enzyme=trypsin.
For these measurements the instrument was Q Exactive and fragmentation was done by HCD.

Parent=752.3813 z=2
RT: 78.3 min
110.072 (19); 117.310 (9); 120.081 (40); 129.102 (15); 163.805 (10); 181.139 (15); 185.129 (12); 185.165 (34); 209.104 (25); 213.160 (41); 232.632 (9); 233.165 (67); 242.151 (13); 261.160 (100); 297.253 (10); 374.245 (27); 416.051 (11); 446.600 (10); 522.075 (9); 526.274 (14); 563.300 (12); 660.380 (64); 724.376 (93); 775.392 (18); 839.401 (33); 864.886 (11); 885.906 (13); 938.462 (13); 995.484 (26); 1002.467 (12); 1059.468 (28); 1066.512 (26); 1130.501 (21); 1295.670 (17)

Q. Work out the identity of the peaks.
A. 181.139 -> y1 +R(+6); 526.274 -> y4 +PTM(ox); 724.376 -> y6 +PT; 839.401 -> y7 +D; 1002.467 -> y8 +Y; 261.160 -> b2 +LF; 374.245 -> b3 +L; 660.380 -> y6-CH4SO; 938.462 -> y8-CH4SO; 995.484 -> y9-CH4SO; 233.165 -> a2; 185.129 -> int LA; 242.151 -> int LAG; 120.081 -> imm. F

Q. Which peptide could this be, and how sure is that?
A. LFLAGYDPTPTM(ox)R(+6), 0.99